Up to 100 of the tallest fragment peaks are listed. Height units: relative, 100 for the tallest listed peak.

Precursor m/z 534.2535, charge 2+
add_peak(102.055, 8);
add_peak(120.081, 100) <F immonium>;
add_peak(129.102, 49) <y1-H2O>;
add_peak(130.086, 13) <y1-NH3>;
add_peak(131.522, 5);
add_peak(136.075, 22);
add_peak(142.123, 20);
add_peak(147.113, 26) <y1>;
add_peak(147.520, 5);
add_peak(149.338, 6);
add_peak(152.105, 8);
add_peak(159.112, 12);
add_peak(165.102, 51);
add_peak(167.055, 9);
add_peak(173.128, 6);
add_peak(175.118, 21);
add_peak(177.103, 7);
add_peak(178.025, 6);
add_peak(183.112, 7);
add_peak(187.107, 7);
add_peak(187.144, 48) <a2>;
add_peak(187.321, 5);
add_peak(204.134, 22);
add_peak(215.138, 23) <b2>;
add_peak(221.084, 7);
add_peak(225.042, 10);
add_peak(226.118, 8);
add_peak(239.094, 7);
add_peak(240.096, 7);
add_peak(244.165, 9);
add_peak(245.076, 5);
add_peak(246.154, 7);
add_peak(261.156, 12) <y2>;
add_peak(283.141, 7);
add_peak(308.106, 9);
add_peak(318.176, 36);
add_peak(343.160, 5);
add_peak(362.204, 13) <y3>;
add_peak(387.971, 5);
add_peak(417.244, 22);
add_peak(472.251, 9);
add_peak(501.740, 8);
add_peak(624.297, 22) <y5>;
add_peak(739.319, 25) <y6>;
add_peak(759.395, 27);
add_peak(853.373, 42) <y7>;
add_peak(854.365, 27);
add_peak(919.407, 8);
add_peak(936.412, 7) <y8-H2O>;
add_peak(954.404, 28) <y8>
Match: LTNDFDTNK
Confidence in the match: 0.99
Modifications: none; Chemical formula: C45H70N12O18; Calculated mass: 1066.4931 Da; Explained intensity: 47%; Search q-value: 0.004; Source protein: Small ribosomal subunit protein eS17 (rps17, P42520); Residues: 24-32; Stretches of unproven order: F5-D6

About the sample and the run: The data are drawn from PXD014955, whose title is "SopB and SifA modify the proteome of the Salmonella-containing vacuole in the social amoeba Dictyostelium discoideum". The study covers Dictyostelium discoideum and Salmonella enterica subsp. enterica serovar Typhimurium str. 14028S. Sample conditions: fraction: gel slice 7. The protease here was trypsin. The mass spectrometer used was Q Exactive, with HCD as the fragmentation method.